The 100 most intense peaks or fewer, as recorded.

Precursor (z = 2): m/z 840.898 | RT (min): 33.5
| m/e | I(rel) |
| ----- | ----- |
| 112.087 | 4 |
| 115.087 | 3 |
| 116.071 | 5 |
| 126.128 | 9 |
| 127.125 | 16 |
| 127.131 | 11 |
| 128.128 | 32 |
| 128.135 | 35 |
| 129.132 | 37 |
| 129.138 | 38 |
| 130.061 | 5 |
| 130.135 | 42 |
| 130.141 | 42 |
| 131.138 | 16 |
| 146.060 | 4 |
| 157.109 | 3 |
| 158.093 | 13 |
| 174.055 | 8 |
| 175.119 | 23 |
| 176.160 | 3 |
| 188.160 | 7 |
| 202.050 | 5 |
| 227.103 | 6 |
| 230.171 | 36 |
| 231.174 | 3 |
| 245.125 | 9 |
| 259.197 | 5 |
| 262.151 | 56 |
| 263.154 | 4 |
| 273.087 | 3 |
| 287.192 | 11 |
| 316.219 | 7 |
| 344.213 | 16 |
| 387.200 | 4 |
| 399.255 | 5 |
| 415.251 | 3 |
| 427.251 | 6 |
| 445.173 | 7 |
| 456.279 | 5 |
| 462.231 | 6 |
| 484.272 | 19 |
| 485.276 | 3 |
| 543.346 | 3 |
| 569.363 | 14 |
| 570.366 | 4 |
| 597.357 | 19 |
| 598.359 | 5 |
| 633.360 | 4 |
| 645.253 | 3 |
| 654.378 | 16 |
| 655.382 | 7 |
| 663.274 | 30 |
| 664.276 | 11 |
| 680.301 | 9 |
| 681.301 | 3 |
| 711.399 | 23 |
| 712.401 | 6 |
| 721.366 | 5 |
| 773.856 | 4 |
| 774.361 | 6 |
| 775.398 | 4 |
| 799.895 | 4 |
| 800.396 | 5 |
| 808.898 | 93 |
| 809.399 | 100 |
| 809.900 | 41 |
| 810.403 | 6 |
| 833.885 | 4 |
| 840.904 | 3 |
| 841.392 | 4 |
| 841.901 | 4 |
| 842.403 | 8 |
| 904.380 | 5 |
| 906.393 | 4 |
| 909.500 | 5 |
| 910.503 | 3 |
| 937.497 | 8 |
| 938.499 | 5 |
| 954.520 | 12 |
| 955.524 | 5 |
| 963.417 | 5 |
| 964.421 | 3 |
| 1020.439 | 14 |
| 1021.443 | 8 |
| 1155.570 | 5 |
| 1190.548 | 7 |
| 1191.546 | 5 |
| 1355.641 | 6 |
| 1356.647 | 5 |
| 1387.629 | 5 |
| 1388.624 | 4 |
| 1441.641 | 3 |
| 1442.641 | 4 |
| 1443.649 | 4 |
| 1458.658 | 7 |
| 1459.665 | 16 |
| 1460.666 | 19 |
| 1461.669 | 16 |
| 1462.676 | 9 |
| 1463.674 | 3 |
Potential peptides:
  [TMT6plex]-GGM[Oxidation]GLGGPEW[Dioxidation]AESR | 0.90
Elemental formula: C67[13C]4H110N19[15N]O25S; Intensity explained: 79%; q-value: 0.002; Protein: Immunoglobulin-like and fibronectin type III domain-containing protein 1 (Igfn1, Q3KNY0); Order not fixed by the main ion series: G4-L5, P8-E9, A11-E12
Fragment annotation: 175.119 -> y1, 262.151 -> y2, 462.231 -> y4, 680.301 -> y5, 906.393 -> y7, 963.417 -> y8, 1020.439 -> y9, 1190.548 -> y11, 287.192 -> b1, 344.213 -> b2, 775.398 -> b7, 157.109 -> y1-H2O, 158.093 -> y1-NH3, 245.125 -> y2-NH3, 663.274 -> y5-NH3, 427.251 -> b3-CH4SO, 484.272 -> b4-CH4SO, 597.357 -> b5-CH4SO, 654.378 -> b6-CH4SO, 711.399 -> b7-CH4SO, 937.497 -> b9-CH4SO, 1155.570 -> b10-CH4SO, 1355.641 -> b12-CH4SO, 259.197 -> a1, 316.219 -> a2, 808.898 -> p-CH4SO++, 445.173 -> internal-PEW[Dioxidation], 645.253 -> internal-PEW[Dioxidation]AE, 112.087 -> imm. R-NH3, 230.171 -> whole tag, 126.128 -> tag reporter, 127.125 -> tag reporter, 127.131 -> tag reporter, 128.128 -> tag reporter, 128.135 -> tag reporter, 129.132 -> tag reporter, 129.138 -> tag reporter, 130.135 -> tag reporter, 130.141 -> tag reporter, 131.138 -> tag reporter, 231.174 -> whole tag iso1, 263.154 -> y2 iso1, 485.276 -> b4-CH4SO iso1, 598.359 -> b5-CH4SO iso1, 655.382 -> b6-CH4SO iso1, 664.276 -> y5-NH3 iso1, 681.301 -> y5 iso1, 712.401 -> b7-CH4SO iso1, 809.399 -> p-CH4SO++ iso1, 809.900 -> p-CH4SO++ iso2, 810.403 -> p-CH4SO++ iso3, 938.499 -> b9-CH4SO iso1, 964.421 -> y8 iso1, 1021.443 -> y9 iso1, 1191.546 -> y11 iso1, 1356.647 -> b12-CH4SO iso1

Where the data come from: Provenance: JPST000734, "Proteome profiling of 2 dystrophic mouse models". In terms of species, the sample is from Mus musculus. Proteome profiling of tibialis anterior muscle from wild-type C57BL/6 mice and two dystrophin-deficient Duchenne muscular dystrophy models (mdx and mdx52) at three ages, with three mice per group. Each age was analysed as one TMT10 set containing all three genotypes, then fractionated by peptide isoelectric focusing. Sample conditions: strain: C57BL/6 background; material: tibialis anterior muscle; health: mixed: healthy and Duchenne muscular dystrophy models; time: 16 weeks of age; multiplexed genotypes: wild type, mdx, mdx52 (3 mice each); fraction: IEF fraction 50. Protease for the digest: trypsin. Instrument: Q Exactive, HCD.